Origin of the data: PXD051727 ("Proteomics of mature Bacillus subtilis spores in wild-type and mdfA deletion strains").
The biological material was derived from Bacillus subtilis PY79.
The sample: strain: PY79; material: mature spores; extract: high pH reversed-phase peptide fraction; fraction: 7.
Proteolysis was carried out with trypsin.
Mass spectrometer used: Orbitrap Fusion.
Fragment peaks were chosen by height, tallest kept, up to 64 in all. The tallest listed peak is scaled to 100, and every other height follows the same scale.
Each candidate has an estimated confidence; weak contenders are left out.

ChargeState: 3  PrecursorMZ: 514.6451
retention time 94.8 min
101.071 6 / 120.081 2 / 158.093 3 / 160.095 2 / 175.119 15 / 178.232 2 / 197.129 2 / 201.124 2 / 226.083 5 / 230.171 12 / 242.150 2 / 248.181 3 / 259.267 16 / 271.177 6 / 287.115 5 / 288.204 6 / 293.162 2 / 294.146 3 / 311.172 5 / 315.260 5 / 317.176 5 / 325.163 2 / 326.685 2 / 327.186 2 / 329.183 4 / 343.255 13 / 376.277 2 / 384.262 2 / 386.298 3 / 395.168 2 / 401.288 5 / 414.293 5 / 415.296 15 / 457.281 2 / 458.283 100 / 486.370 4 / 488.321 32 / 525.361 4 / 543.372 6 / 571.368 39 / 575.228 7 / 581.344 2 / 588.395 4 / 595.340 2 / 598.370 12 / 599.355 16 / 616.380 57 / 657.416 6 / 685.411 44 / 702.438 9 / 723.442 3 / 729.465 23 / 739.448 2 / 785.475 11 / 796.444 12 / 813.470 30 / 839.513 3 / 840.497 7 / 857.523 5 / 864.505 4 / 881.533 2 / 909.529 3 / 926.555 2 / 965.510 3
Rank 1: [+229.1629]-IDINQLQSLLR
Estimated confidence: near certain, 99%
Modified residues: a TMT 6/10/11-plex tag on the N-terminus | Bond coverage: 10 of 10 | Organism: Bacillus subtilis | Observed mass: 1540.913 Da | Order not shown by the fragments: none
Fragment assignments:
101.071 6 immonium Q / 120.081 2 n/a / 158.093 3 y1-NH3+ / 160.095 2 n/a / 175.119 15 y1+ / 178.232 2 n/a / 197.129 2 n/a / 201.124 2 internal-SL / 226.083 5 n/a / 230.171 12 cleaved tag / 242.150 2 internal-QL / 248.181 3 n/a / 259.267 16 n/a / 271.177 6 y2-NH3+ / 287.115 5 n/a / 288.204 6 y2+ / 293.162 2 n/a / 294.146 3 n/a / 311.172 5 internal-LQS-H2O / 315.260 5 a1+ / 317.176 5 n/a / 325.163 2 n/a / 326.685 2 n/a / 327.186 2 n/a / 329.183 4 internal-LQS / 343.255 13 b1+ / 376.277 2 n/a / 384.262 2 y3-NH3+ / 386.298 3 n/a / 395.168 2 n/a / 401.288 5 y3+ / 414.293 5 n/a / 415.296 15 n/a / 457.281 2 n/a / 458.283 100 b2+ / 486.370 4 n/a / 488.321 32 y4+ / 525.361 4 n/a / 543.372 6 a3+ / 571.368 39 b3+ / 575.228 7 n/a / 581.344 2 n/a / 588.395 4 n/a / 595.340 2 n/a / 598.370 12 y5-H2O+ / 599.355 16 y5-NH3+ / 616.380 57 y5+ / 657.416 6 a4+ / 685.411 44 b4+ / 702.438 9 n/a / 723.442 3 n/a / 729.465 23 y6+ / 739.448 2 n/a / 785.475 11 a5+ / 796.444 12 b5-NH3+ / 813.470 30 b5+ / 839.513 3 y7-H2O+ / 840.497 7 y7-NH3+ / 857.523 5 y7+ / 864.505 4 n/a / 881.533 2 n/a / 909.529 3 b6-NH3+ / 926.555 2 b6+ / 965.510 3 n/a